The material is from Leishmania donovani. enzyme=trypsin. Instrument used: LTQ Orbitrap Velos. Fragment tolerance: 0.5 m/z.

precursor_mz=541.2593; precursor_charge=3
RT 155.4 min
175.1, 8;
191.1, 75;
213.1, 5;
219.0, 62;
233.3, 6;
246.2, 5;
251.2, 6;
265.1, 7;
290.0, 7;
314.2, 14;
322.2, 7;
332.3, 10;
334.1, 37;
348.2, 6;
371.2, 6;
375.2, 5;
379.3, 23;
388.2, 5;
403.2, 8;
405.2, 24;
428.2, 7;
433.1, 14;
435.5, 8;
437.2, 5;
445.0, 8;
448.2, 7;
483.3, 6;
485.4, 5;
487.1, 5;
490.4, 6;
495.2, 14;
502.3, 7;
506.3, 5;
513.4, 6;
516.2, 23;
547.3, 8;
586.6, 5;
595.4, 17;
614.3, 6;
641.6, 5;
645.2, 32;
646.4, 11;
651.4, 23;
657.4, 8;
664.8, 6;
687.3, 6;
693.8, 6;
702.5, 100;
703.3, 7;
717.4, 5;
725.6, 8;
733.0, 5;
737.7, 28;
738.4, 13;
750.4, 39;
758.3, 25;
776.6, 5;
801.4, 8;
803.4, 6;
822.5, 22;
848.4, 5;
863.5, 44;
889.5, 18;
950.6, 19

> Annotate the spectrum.
175.1,y_1 +R
322.2,y_2 +F
516.2,y_4 +HG
645.2,y_5 +E
758.3,y_6 +I
889.5,y_7 +M
595.4,y_9++ +NW
702.5,y_11++ +DV
737.7,y_12++ +A
219.0,b_2 +FA
334.1,b_3 +D
433.1,b_4 +V
547.3,b_5 +N
191.1,a_2
405.2,a_4
379.3,y_3 or y_6++
646.4,y_5 isotope

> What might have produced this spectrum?
FADVNWMIEHGFR, probability 0.99

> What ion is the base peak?
For m/z 702.5, the assignment is y_11++: the last 11 residues (DVNWMIEHGFR), charge 2+.

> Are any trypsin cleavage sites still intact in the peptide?
None.

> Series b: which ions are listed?
b2, b3, b4 and b5.

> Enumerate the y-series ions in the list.
y1, y2, y4, y5, y6, y7, y9, y11 and y12.